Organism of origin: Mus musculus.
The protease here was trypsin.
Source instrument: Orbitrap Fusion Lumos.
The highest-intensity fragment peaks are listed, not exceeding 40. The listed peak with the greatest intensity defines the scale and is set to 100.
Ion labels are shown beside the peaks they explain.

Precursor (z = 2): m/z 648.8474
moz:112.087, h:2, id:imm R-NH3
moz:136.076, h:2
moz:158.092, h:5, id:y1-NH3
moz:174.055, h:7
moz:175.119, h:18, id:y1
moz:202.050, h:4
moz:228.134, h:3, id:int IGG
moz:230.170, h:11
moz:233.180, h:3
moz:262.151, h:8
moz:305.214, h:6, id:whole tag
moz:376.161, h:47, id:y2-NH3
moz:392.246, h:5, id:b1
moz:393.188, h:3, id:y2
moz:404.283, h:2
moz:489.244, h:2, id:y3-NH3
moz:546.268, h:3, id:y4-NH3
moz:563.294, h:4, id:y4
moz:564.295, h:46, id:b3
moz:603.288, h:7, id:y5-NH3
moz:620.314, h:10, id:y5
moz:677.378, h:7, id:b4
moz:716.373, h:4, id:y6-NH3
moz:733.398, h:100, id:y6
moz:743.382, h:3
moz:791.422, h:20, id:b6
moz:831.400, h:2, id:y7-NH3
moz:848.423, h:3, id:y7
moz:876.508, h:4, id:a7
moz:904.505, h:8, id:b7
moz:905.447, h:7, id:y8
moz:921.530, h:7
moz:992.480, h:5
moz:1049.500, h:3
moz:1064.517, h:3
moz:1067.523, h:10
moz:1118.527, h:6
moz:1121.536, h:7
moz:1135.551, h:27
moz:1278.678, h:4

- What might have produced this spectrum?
  [TMTpro]-SGDIGGLW[Dioxidation]R - 0.90

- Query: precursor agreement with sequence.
  Since the calculated m/z is 648.8470, the error works out to +0.6 ppm.